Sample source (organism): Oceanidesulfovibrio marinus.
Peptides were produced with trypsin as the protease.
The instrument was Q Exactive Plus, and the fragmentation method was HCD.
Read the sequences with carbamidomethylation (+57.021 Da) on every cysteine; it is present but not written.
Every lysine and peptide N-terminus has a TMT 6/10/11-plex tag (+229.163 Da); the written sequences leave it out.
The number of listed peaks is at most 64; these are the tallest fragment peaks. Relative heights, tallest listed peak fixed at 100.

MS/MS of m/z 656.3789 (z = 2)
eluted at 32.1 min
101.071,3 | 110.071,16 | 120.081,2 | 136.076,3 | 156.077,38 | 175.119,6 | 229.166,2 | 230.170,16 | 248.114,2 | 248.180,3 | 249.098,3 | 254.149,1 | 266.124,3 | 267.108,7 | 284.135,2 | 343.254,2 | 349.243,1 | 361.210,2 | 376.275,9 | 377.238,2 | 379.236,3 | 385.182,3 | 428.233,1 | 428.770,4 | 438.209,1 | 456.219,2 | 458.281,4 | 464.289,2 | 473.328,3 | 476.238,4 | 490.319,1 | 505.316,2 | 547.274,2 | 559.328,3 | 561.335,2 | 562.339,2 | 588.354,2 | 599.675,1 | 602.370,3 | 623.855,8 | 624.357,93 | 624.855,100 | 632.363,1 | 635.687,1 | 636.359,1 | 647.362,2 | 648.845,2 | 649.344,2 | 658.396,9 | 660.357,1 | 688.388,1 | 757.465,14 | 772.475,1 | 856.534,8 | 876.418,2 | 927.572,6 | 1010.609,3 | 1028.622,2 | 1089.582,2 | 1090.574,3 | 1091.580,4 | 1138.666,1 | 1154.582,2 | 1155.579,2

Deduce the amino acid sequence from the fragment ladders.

From precursor m/z 656.3789 and charge 2+, the neutral mass comes to 1310.743 Da.

Starting from water plus a proton (19.018), the y series reads from the C-terminus:
y1 156.077: +137.059 = H
y2 284.135: +128.058 = Q
y3 385.182: +101.047 = T
y4 456.219: +71.037 = A
Delta (MH+ - last y): 855.53 = residues left unassigned

From the N-terminus, the b series, with one proton (1.007) as its origin:
b1 343.254: +342.247 = L/I with the terminal +229.16
b2 458.281: +115.027 = D
b3 559.328: +101.047 = T
b4 658.396: +99.068 = V
b5 757.465: +99.069 = V
b6 856.534: +99.069 = V
b7 927.572: +71.038 = A
b8 1028.622: +101.050 = T
How far from the last b ion to MH+ minus water? 265.12 = tentatively H + Q, order unknown

The matching peptide is IDTVVVATQH; 1310.740 Da is its calculated mass. These steps cannot tell L from I.

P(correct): 99%
Interpreted peaks:
immonium Q 101.071
immonium H 110.071
y1 156.077
whole tag 230.170
y2-H2O 266.124
y2-NH3 267.108
y2 284.135
b1 343.254
y3 385.182
y4-H2O 438.209
y4 456.219
b2 458.281
b3 559.328
b4 658.396
b5 757.465
b6 856.534
b7 927.572
b8-H2O 1010.609
b8 1028.622
b9-H2O 1138.666